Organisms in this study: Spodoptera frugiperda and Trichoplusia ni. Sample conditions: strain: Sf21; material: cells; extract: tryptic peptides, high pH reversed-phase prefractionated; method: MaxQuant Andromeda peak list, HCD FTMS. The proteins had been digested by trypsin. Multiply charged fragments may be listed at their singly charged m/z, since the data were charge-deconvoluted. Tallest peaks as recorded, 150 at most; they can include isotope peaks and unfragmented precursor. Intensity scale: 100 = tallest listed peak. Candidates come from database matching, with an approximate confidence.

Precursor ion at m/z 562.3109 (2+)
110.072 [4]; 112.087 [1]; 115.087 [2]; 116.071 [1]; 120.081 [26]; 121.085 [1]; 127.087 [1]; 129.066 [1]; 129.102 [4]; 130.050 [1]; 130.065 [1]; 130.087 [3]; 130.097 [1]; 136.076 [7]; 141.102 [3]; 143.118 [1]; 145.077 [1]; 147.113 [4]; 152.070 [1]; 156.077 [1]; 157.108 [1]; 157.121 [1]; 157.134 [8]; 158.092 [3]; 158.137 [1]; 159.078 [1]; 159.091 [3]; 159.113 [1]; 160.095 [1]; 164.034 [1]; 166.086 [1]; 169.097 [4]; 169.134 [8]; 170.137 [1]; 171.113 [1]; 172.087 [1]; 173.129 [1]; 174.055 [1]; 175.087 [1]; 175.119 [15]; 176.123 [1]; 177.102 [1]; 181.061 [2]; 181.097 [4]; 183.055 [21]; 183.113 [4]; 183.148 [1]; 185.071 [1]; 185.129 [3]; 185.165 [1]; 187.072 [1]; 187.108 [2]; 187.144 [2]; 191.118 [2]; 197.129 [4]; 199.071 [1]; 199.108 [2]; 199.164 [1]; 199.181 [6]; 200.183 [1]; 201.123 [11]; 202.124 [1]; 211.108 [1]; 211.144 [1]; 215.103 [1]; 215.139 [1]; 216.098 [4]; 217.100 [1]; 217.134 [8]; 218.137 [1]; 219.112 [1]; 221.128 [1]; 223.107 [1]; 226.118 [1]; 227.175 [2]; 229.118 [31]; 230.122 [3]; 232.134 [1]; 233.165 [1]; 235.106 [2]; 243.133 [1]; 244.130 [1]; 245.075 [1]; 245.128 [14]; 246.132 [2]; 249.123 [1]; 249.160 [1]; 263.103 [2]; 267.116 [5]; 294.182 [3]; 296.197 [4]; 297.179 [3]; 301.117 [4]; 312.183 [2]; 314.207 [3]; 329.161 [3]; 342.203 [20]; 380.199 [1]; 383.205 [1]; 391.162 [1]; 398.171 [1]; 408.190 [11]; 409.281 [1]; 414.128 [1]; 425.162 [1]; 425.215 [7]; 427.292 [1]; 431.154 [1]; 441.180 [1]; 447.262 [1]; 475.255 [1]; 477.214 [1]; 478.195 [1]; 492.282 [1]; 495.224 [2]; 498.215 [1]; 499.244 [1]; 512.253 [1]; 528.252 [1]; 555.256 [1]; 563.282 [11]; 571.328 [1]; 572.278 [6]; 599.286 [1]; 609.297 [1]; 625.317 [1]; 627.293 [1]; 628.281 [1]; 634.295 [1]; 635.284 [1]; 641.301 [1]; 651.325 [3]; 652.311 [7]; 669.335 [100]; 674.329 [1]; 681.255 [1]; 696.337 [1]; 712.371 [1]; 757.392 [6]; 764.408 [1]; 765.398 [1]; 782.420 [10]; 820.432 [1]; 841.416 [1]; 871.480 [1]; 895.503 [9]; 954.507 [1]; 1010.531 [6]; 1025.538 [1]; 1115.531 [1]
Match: LDLLPFYSR
Probability: 99%
Molecular formula: C54H82N12O14
Calculated monoisotopic mass: 1122.6073 Da
Precursor mass error: -0.1 ppm
Intensity explained: 63%
Bonds covered: 7 of 8
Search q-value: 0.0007
Measured neutral mass: 1122.607 Da
Residues the ladder does not order: Y7-S8
Annotated peaks: imm(R-NH3) (112.09) | imm(F) (120.08) | imm(F)+i (121.09) | imm(Y) (136.08) | y1-H2O (157.11) | y1-NH3 (158.09) | y1 (175.12) | y1+i (176.12) | internal-LP-CO (183.15) | internal-LL-CO (199.18) | internal-LL-CO+i (200.18) | a2 (201.12) | b2-H2O (211.11) | internal-LP (211.14) | internal-PF-CO (217.13) | internal-PF-CO+i (218.14) | internal-LL (227.18) | b2 (229.12) | b2+i (230.12) | internal-PF (245.13) | internal-PF+i (246.13) | a3 (314.21) | b3 (342.20) | y6-NH3(2+) (383.21) | internal-FYS (398.17) | y3-NH3 (408.19) | y3 (425.22) | internal-PFYS (495.22) | y4-NH3 (555.26) | y4 (572.28) | y5-H2O (651.33) | y5-NH3 (652.31) | y5 (669.34) | y6-H2O (764.41) | y6-NH3 (765.40) | y6 (782.42) | y7 (895.50) | y8 (1010.53)